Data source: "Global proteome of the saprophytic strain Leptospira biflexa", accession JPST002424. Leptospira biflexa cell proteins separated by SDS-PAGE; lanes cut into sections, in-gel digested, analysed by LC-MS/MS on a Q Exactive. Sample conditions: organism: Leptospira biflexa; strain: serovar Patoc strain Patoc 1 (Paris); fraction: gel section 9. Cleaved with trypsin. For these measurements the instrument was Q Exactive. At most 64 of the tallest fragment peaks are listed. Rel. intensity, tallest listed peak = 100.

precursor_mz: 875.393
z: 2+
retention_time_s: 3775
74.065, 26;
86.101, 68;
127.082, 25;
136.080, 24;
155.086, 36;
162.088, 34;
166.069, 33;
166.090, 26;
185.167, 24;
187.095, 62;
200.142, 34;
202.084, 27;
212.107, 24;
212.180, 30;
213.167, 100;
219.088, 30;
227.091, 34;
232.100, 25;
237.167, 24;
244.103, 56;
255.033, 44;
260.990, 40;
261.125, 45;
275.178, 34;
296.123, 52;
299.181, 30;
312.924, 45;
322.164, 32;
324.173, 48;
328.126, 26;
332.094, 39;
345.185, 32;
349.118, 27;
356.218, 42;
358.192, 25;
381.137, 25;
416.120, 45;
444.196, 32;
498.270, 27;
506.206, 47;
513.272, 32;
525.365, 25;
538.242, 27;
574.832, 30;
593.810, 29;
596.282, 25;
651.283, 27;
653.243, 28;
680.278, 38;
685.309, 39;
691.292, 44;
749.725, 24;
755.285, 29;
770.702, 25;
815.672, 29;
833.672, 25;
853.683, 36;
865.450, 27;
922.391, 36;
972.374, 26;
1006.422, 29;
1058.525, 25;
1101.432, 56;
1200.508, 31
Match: LVSWYDNEM(ox)GYSNR
Probability correct: 60%
Labelled peaks: {"a2+": 185.167, "b2+": 213.167, "y3-H2O+": 358.192, "y5+": 596.282, "y8-CH4SO+": 922.391, "y9+": 1101.432, "y10-CH4SO+": 1200.508}